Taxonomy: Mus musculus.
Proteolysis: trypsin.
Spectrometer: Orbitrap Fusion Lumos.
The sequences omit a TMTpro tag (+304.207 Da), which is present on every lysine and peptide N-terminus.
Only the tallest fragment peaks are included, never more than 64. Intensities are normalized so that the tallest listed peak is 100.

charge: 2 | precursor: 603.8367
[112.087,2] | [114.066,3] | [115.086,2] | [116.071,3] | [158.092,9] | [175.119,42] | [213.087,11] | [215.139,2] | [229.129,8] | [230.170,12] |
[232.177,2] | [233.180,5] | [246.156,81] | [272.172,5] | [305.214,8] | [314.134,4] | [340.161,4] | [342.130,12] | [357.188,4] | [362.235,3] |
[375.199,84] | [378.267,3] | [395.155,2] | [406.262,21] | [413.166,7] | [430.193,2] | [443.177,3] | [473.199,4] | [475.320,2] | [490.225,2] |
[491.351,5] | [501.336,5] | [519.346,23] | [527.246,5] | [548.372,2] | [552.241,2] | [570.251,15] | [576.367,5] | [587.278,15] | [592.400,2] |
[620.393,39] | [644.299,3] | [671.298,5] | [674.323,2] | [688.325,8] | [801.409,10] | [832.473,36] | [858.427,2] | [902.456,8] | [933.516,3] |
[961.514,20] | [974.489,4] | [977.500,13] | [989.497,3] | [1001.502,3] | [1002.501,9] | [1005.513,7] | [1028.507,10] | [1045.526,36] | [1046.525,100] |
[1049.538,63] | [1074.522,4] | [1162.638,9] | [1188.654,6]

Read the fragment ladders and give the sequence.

Charge 2+ and m/z 603.8367 put the neutral mass of the precursor at 1205.659 Da.

y ions in order from the C-terminus, measured from water plus a proton (19.018):
y1 175.119: +156.101 = R
y2 246.156: +71.037 = A
y3 375.199: +129.043 = E
y4 490.225: +115.026 = D
y5 587.278: +97.053 = P
y6 688.325: +101.047 = T
y7 801.409: +113.084 = L/I
Last y ion to whole peptide (MH+): 405.26 = T with the terminal +304.21

b series (read from the N-terminus; start 1.007, a proton):
b1 406.262: +405.255 = T with the terminal +304.21
b2 519.346: +113.084 = L/I
b3 620.393: +101.047 = T
b5 832.473: +212.080 = a mass that would fit D + P
b6 961.514: +129.041 = E
Going from the last b ion to the whole peptide (MH+ minus water): 227.14 = a mass that would fit A + R, or L/I + N, or Q + V

TITPDEAR, calculated mass 1205.658 Da, is the peptide that was matched. The steps do not tell L from I, so the letters chosen there are not shown by the ladders.

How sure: 99%
Ions assigned:
ion	m/z
y1	175.119
y2	246.156
y3	375.199
y4	490.225
y5	587.278
y6	688.325
y7	801.409
b1	406.262
b2	519.346
b3	620.393
b5	832.473
b6	961.514
y1-NH3	158.092
y2-NH3	229.129
y3-H2O	357.188
y4-NH3	473.199
y5-NH3	570.251
y6-NH3	671.298
b2-H2O	501.336
a1	378.267
a2	491.351
a3	592.400
a6	933.516
int. PD	213.087
int. IT	215.139
int. TPD	314.134
int. PDE	342.130
int. PDEA	413.166
int. TPDE	443.177
immonium R-NH3	112.087
whole tag	305.214